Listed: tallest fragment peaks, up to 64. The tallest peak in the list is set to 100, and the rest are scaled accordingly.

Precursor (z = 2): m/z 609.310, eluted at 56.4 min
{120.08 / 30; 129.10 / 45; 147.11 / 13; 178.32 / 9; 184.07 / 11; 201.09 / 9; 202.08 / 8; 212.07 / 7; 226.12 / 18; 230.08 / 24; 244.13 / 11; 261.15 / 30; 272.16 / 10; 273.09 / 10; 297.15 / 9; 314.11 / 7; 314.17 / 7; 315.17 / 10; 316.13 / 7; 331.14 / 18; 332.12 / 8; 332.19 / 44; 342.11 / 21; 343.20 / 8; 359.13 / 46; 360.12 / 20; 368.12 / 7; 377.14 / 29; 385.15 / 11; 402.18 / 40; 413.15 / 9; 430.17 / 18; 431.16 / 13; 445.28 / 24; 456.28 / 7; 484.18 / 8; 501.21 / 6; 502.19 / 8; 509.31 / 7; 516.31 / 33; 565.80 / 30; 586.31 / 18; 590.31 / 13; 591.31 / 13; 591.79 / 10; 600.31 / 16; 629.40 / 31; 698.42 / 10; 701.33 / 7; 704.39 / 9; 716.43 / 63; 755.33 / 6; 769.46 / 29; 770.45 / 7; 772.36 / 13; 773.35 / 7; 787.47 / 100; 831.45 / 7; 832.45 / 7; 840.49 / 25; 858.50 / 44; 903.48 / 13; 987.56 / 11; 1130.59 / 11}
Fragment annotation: 147.11: y1 +K, 261.15: y2 +N, 332.19: y3 +A, 445.28: y4 +I, 516.31: y5 +A, 629.40: y6 +L, 716.43: y7 +S, 787.47: y8 +A, 858.50: y9 +A, 360.12: b3 +N[Ammonia-loss]DF, 431.16: b4 +A, 502.19: b5 +A, 773.35: b8 +SLA, 129.10: y1-H2O, 244.13: y2-NH3, 315.17: y3-NH3, 698.42: y7-H2O, 769.46: y8-H2O, 770.45: y8-NH3, 840.49: y9-H2O, 987.56: y10-H2O, 342.11: b3-H2O, 413.15: b4-H2O, 484.18: b5-H2O, 755.33: b8-H2O, 332.12: a3, 600.31: precursor-H2O²⁺, 272.16: ASL internal, 343.20: AASL internal, 120.08: imm. F
Peptide: N[Ammonia-loss]DFAASLAIANK - 35% / none of these - 65%

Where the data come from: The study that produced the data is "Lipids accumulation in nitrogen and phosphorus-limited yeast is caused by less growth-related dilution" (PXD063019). Organisms in this study: Yarrowia lipolytica and Rhodotorula toruloides. Sample conditions: strain: IFO0880; material: cells; method: label-free data-dependent acquisition, Orbitrap Fusion Lumos. The digest was prepared with trypsin. The data were collected using HCD fragmentation.